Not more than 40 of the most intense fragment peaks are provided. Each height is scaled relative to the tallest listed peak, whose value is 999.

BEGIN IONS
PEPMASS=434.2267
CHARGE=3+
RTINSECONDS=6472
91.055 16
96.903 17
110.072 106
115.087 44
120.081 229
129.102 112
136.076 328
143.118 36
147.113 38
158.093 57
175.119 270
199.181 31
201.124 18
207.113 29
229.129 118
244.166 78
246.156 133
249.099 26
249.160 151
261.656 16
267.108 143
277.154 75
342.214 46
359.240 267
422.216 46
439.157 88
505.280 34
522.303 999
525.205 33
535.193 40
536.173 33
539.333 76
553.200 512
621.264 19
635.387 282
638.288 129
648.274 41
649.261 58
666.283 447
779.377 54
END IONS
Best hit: HEGDNLLYLAR
Chance of being right: 0.99
Molecular formula: C57H89N17O18 | Calculated mass: 1299.6571 Da | Intensity explained: 84% | Cleavages seen: 8 of 10 | Measured neutral mass: 1299.658 Da | Peptide ends: one end was not made by the enzyme | Order not shown by the fragments: H1-E2, G3-D4
What each peak is: 175.119 -> y1, 246.156 -> y2, 359.240 -> y3, 522.303 -> y4, 261.656 -> y4++, 635.387 -> y5, 267.108 -> b2, 439.157 -> b4, 553.200 -> b5, 666.283 -> b6, 158.093 -> y1-NH3, 229.129 -> y2-NH3, 342.214 -> y3-NH3, 505.280 -> y4-NH3, 249.099 -> b2-H2O, 535.193 -> b5-H2O, 536.173 -> b5-NH3, 648.274 -> b6-H2O, 649.261 -> b6-NH3, 525.205 -> a5, 638.288 -> a6, 249.160 -> internal LY-CO, 277.154 -> internal LY, 110.072 -> Imm-H, 136.076 -> Imm-Y

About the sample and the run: The sample was sourced from Phormidium sp. OSCR. Sample details: material: cell pellet; treatment: 13C-bicarbonate (2% 13C); setting: stirred photobioreactor, 16:8 h light:dark. Enzyme: trypsin. Mass spectrometer Q Exactive, fragmentation HCD.